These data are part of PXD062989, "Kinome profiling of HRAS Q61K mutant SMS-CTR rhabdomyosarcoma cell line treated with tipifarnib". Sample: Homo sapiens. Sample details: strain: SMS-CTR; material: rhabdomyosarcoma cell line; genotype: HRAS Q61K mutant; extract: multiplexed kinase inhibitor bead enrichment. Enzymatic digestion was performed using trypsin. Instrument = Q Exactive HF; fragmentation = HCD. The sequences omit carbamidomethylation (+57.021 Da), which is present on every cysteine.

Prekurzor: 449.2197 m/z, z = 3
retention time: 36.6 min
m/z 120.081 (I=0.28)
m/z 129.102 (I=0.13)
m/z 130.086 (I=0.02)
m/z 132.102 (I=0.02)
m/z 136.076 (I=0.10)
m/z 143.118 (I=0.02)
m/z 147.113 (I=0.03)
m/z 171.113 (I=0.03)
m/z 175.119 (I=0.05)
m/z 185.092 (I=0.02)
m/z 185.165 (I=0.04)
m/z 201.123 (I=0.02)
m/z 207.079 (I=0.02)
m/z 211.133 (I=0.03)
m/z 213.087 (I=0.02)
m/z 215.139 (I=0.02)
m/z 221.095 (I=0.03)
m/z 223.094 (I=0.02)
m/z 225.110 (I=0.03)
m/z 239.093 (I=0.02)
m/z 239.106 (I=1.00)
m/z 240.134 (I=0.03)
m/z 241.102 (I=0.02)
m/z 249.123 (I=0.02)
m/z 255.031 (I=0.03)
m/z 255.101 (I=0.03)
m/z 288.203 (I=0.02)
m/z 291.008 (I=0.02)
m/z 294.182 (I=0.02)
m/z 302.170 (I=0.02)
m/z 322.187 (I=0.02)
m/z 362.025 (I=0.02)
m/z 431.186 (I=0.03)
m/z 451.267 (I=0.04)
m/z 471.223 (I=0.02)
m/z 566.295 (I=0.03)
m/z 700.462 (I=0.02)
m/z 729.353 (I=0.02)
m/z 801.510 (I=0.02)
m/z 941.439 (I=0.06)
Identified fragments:
* 120.081 = imm(F)
* 136.076 = imm(Y)
* 941.439 = y7
* 175.119 = y1
* 451.267 = y3
* 566.295 = y4
* 288.203 = y2
* 249.123 = a2
* 471.223 = y7++
* 729.353 = y5
Peptide: FEKPDYDYLR (95%)
PTMs: none
Mass error: +1.7 ppm
Explained intensity: 27%
Neutral mass: 1344.637 Da
Cleavage: one end was not made by the enzyme
Stretches of unproven order: F1-K3, P4-D5